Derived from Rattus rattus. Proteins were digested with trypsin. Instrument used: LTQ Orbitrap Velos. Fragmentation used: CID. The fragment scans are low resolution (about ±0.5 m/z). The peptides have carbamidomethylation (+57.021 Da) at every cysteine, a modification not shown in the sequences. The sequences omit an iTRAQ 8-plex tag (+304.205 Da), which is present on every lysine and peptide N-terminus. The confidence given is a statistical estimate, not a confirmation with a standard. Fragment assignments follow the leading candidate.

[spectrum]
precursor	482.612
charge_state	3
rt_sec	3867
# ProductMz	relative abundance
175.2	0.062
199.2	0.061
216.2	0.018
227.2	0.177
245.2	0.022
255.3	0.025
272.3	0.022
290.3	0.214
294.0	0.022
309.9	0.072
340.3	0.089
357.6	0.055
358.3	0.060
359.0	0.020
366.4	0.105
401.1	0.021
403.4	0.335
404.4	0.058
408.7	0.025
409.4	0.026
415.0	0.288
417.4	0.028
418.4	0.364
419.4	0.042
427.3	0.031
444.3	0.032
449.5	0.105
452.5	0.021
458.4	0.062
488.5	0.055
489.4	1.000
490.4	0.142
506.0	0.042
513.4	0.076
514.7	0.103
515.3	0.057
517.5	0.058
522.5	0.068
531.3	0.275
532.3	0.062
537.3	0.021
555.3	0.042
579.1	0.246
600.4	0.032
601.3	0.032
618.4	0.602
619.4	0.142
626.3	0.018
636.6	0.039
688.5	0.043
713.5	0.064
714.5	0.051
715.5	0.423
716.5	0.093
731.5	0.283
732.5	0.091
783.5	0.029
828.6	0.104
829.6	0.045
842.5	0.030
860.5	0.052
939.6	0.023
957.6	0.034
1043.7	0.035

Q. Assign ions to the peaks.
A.
| m/z | ion |
|---|---|
| 175.2 | y1+ |
| 290.3 | y2+ |
| 403.4 | y3+ |
| 531.3 | y4+ |
| 618.4 | y5+ |
| 309.9 | y5++ |
| 731.5 | y6+ |
| 366.4 | y6++ |
| 860.5 | y7+ |
| 957.6 | y8+ |
| 514.7 | y9++ |
| 418.4 | b1+ |
| 489.4 | b2+ |
| 715.5 | b4+ |
| 828.6 | b5+ |
| 415.0 | b5++ |
| 458.4 | b6++ |
| 1043.7 | b7+ |
| 522.5 | b7++ |
| 579.1 | b8++ |
| 636.6 | b9++ |
| 272.3 | y2-H2O+ |
| 600.4 | y5-H2O+ |
| 713.5 | y6-H2O+ |
| 842.5 | y7-H2O+ |
| 449.5 | b6-H2O++ |
| 404.4 | y3+ M+1 |
| 419.4 | b1+ M+1 |
| 490.4 | b2+ M+1 |
| 532.3 | y4+ M+1 |
| 619.4 | y5+ M+1 |
| 716.5 | b4+ M+1 |
| 732.5 | y6+ M+1 |
| 829.6 | b5+ M+1 |

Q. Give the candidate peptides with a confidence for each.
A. LAPELSQLDR (prob. 99%)